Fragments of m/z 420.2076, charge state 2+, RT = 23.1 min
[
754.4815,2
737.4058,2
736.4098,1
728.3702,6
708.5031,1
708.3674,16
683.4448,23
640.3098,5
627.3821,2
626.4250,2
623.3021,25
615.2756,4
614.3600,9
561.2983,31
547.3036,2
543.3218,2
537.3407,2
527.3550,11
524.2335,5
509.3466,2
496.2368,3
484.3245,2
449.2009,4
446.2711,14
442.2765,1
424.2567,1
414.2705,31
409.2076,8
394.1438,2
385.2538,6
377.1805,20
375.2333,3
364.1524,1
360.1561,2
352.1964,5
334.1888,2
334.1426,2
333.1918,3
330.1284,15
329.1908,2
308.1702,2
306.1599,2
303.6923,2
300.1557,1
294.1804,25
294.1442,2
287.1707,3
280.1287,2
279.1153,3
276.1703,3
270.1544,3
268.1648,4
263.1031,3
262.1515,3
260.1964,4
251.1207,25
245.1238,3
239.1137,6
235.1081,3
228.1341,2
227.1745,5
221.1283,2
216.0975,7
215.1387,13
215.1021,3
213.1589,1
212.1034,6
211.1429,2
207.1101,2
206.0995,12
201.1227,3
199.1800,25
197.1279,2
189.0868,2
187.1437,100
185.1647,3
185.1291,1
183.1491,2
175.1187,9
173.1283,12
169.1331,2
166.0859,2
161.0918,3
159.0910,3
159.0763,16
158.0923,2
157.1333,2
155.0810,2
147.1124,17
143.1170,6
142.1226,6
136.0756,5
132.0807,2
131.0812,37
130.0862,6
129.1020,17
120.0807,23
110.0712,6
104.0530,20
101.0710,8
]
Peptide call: MFDALSR - probable
Mass error: -0.1 ppm; Cleavages seen: 6 of 6; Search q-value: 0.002; Observed mass: 838.401 Da
Peak labels: y1 (175.12) | y2 (262.15) | y3 (375.23) | y4 (446.27) | y5 (561.30) | y6 (708.37) | b2 (279.12) | b3 (394.14) | y1-NH3 (158.09) | y2-NH3 (245.12) | a2 (251.12) | imm M (104.05) | imm F (120.08)

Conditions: The sample was obtained from Arabidopsis thaliana. Protein digestion was performed with trypsin. Acquired on LTQ with HCD.